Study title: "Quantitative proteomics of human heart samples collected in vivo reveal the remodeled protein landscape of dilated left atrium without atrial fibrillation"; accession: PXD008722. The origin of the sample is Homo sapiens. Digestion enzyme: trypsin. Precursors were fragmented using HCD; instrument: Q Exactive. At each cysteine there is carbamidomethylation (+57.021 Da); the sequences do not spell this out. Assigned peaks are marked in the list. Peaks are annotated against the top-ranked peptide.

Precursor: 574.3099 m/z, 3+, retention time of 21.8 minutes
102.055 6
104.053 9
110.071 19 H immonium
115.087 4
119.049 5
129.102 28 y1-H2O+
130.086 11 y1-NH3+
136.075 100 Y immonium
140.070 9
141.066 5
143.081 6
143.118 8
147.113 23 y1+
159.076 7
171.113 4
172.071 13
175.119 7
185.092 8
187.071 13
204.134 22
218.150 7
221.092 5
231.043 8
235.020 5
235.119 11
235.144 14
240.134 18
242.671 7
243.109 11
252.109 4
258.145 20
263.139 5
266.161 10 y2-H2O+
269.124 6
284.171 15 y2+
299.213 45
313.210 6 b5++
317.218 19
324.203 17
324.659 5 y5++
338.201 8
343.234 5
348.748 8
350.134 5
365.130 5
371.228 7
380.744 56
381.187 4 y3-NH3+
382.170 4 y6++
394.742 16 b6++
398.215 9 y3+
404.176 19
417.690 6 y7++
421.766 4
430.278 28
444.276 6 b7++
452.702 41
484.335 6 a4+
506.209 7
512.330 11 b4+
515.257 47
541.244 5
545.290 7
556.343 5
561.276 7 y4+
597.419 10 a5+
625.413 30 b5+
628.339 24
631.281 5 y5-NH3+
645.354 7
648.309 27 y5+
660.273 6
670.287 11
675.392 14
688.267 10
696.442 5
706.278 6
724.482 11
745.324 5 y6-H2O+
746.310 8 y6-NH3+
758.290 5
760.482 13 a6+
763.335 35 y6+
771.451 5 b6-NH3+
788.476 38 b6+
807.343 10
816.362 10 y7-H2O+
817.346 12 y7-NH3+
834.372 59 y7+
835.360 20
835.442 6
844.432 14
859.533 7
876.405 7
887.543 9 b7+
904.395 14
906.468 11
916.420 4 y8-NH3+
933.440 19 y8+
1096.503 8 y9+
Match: KRNLLYVADSYNHK 99%
Mods: none; Precursor error: +1.3 ppm; Source protein: NHL repeat-containing protein 2 (NHLRC2, Q8NBF2); Organism: Homo sapiens; Neutral mass: 1719.908 Da; Order taken from the database: K1-L4